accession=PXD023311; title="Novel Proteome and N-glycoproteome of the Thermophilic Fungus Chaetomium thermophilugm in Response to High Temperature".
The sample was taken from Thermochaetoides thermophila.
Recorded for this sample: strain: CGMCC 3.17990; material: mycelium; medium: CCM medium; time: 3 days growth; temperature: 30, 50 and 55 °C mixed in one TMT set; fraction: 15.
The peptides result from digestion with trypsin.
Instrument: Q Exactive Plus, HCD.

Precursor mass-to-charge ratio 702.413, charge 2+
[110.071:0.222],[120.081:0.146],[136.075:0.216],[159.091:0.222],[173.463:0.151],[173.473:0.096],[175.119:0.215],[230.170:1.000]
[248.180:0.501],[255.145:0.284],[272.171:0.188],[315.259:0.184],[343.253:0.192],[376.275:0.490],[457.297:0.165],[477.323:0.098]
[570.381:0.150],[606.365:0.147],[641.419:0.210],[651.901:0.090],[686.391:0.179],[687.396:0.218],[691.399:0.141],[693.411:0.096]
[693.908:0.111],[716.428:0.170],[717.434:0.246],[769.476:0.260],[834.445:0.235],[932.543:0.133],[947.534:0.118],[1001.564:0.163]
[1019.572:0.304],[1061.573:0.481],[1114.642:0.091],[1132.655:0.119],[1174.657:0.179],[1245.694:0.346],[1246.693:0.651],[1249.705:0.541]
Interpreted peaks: y1 at 175.119 | y2 at 272.171 | y7 at 834.445 | y8 at 947.534 | y9 at 1061.573 | b1 at 343.253 | b2 at 457.297 | b3 at 570.381 | b4 at 641.419 | b5 at 769.476 | b6 at 932.543 | b7 at 1019.572 | b8 at 1132.655 | y2-NH3 at 255.145 | b7-H2O at 1001.564 | b8-H2O at 1114.642 | a1 at 315.259 | p-H2O++ at 693.411 | Y immonium at 136.075 | tag ion at 230.170 | p-H2O++ iso1 at 693.908
Match: [TMT6plex]-INIAQYSIPR
Estimated probability: 99%
Modified residues: a TMT 6/10/11-plex tag on the N-terminus; Molecular formula: C61[13C]4H107N16[15N]O17; Bond coverage: 9 of 9; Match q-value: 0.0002; Protein match: Pre-mRNA processing factor 4 (PRP4)-like domain-containing protein (CTHT_0054790, G0SBU2); Residues: 151-160; Precursor neutral mass: 1402.811 Da; Order taken from the database: none